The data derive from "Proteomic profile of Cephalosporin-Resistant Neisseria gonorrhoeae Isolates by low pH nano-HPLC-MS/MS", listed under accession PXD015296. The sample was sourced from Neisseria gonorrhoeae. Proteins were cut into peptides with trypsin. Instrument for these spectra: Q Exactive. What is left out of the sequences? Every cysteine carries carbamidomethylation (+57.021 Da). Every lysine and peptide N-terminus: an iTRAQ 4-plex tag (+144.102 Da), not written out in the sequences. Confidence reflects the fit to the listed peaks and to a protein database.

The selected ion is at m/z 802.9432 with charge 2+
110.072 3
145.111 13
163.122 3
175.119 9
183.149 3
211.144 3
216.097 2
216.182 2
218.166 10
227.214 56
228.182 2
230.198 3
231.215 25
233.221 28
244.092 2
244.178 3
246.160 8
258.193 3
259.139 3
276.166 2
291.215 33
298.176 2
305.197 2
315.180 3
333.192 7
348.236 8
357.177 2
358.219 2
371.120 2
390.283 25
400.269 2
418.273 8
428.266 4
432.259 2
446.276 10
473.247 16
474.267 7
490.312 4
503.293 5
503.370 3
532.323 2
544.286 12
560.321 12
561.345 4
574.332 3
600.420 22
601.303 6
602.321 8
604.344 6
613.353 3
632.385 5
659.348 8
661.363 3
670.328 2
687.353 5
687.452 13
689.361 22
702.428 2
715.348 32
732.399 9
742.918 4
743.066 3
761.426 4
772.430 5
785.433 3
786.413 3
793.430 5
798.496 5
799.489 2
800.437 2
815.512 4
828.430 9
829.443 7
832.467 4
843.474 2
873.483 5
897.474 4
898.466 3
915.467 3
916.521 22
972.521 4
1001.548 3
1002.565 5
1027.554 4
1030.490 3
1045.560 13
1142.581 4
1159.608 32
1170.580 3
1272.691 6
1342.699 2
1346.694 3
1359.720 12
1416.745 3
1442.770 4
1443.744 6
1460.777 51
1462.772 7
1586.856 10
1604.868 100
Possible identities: {"TSLNEIAQTAGVTR": "99%"}
Modifications: only the fixed ones | Molecular formula: C64[13C]3H117N20[15N]O24 | Calculated mass: 1603.8651 Da | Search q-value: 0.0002 | Taxon: Neisseria gonorrhoeae
Fragment assignments: 175.119: y1; 276.166: y2; 432.259: y4; 503.293: y5; 604.344: y6; 732.399: y7; 916.521: y9; 1045.560: y10; 1159.608: y11; 1272.691: y12; 1359.720: y13; 246.160: b1; 333.192: b2; 446.276: b3; 560.321: b4; 689.361: b5; 873.483: b7; 1001.548: b8; 259.139: y2-NH3; 785.433: y8-H2O; 786.413: y8-NH3; 1027.554: y10-H2O; 1142.581: y11-NH3; 1342.699: y13-NH3; 315.180: b2-H2O; 428.266: b3-H2O; 218.166: a1; 305.197: a2; 418.273: a3; 532.323: a4; 661.363: a5; 1604.868: prec; 357.177: int. LNE; 145.111: cleaved tag